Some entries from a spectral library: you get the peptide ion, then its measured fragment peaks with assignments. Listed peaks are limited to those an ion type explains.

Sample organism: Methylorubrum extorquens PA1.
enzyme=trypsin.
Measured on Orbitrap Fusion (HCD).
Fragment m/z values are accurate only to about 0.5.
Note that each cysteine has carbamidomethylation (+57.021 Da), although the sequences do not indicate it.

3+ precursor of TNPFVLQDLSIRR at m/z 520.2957
120.13 29 F immonium
175.00 9 y1
199.10 11 b2-NH3
216.03 13 b2
222.92 8 y3 2+
331.13 10 y2
460.18 8 b4
501.05 14 y8 2+
531.52 10 y4
550.29 20 y9 2+
624.08 33 y10 2+
644.48 16 y5
672.67 100 y11 2+
Estimated confidence: confident

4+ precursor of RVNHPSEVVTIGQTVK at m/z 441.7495
147.12 12 y1
246.26 9 y2
346.27 17 b6 2+
370.37 10 b3
410.67 69 b7 2+
460.45 100 b8 2+
475.37 12 y4
479.41 7 a4
507.31 30 b4
532.37 59 y5
533.48 22 y5 iso1
645.52 14 y6 or b12 2+
746.54 13 y7
820.64 7 b7
Estimated confidence: confident